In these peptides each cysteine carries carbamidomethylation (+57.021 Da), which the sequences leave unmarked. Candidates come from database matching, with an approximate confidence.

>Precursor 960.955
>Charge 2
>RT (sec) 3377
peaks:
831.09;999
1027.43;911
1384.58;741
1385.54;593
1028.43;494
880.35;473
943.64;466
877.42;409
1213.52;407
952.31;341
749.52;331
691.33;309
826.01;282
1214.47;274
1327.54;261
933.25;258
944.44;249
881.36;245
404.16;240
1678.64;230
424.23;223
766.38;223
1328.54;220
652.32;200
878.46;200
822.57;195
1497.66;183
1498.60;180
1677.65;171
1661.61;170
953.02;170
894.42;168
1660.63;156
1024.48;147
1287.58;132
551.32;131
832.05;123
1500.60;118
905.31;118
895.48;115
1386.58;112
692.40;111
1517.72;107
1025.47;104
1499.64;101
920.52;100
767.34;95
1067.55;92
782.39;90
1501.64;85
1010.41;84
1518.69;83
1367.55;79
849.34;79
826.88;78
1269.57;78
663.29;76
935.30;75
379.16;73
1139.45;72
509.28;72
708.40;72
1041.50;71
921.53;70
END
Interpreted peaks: y3 = 404.16, y4 = 551.32, y5 = 652.32, y6 = 766.38, y7 = 880.35, y8 = 1027.43, y9 = 1213.52, y10 = 1327.54, y11 = 1384.58, y12 = 1497.66, y12++ = 749.52, y13++ = 831.09, b3 = 424.23, b6 = 708.40, b7 = 894.42, b8 = 1041.50, b10 = 1269.57, b12 = 1517.72, b13 = 1677.65, y8-NH3 = 1010.41, y11-NH3 = 1367.55, b6-NH3 = 691.33, b7-NH3 = 877.42, b8-NH3 = 1024.48, b12-NH3 = 1500.60, a4 = 509.28, y13 or b13-NH3 = 1660.63, precursor-H2O++ = 952.31, b6-NH3 13C = 692.40, y6 13C = 767.34, b7-NH3 13C = 878.46, y7 13C = 881.36, b7 13C = 895.48, b8-NH3 13C = 1025.47, y8 13C = 1028.43, y9 13C = 1214.47, y10 13C = 1328.54, y11 13C = 1385.54, y12 13C = 1498.60, b12-NH3 13C = 1501.64, b12 13C = 1518.69
First choice: FLYLGNWFNNTFCPK (high, 99%)
Monoisotopic mass: 1919.9029 Da
Matched intensity: 75%
Measured neutral mass: 1919.895 Da
Termini: one end was not made by the enzyme
Stretches of unproven order: F1-L2, P14-K15

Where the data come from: Sample details: run type: standard; material: synthetic tryptic peptide pool. Fragmentation by CID; spectra measured on Orbitrap Fusion ETD. Fragments were measured at unit resolution, so match them within 0.5 m/z. The sample consists of synthetic peptides.